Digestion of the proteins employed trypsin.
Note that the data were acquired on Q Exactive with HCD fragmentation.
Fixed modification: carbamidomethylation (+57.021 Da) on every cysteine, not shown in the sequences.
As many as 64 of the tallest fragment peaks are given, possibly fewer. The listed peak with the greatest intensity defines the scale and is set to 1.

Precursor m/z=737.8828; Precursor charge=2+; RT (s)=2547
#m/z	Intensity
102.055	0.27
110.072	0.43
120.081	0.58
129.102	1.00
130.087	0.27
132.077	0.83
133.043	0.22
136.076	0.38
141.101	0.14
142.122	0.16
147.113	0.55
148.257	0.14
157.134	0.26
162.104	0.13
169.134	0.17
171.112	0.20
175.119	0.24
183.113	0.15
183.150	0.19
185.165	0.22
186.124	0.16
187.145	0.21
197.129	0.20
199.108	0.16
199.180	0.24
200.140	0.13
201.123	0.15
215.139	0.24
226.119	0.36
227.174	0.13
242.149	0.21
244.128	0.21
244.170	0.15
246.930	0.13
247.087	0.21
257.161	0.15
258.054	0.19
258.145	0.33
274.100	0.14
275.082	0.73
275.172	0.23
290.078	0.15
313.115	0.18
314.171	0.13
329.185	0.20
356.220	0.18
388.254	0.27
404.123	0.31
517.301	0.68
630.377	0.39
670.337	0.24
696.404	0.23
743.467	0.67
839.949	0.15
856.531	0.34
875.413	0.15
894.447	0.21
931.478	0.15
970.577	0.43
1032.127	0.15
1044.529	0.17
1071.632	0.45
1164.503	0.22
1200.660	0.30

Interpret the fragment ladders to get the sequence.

The neutral mass of the precursor (m/z 737.8828, 2+) is 1473.751 Da.

y ladder, starting at 19.018 for water plus a proton, read from the C-terminus:
y1 147.113: +128.095 = K
y2 275.172: +128.059 = Q
y3 388.254: +113.082 = L/I
y4 517.301: +129.047 = E
y5 630.377: +113.076 = L/I
y6 743.467: +113.090 = L/I
y8 970.577: +227.110 = a gap that could be L/I + N, or Q + V
y9 1071.632: +101.055 = T
y10 1200.660: +129.028 = E
Remainder from the last y ion to MH+: 274.10 = a mass that would fit H + H

In the b series, reading runs from the N-terminus and begins at a proton (1.007):
b2 275.082: +274.075 = a gap that could be C(+57.02) + N
b3 404.123: +129.041 = E

Reading, N- to C-terminus: <gap 274.075>ET<gap 227.110>LLELQK (unresolved stretches are given as masses). L = Leu or Ile.

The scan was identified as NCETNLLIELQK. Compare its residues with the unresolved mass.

NC[+57.0215] accounts for the 274.075 gap (calc. 274.074).
NL accounts for the 227.110 gap (calc. 227.127).
Peptide mass: 1473.750 Da (calculated).

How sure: 99%
Fragment assignments:
imm(E)	102.055
y1-H2O+	129.102
y1-NH3+	130.087
imm(C(cam))	133.043
y1+	147.113
a2+	247.087
y2-H2O+	257.161
b2-NH3+	258.054
y2-NH3+	258.145
b2+	275.082
y2+	275.172
internal LIE	356.220
y3+	388.254
b3+	404.123
y4+	517.301
y5+	630.377
y6+	743.467
y8+	970.577
y9+	1071.632
y10+	1200.660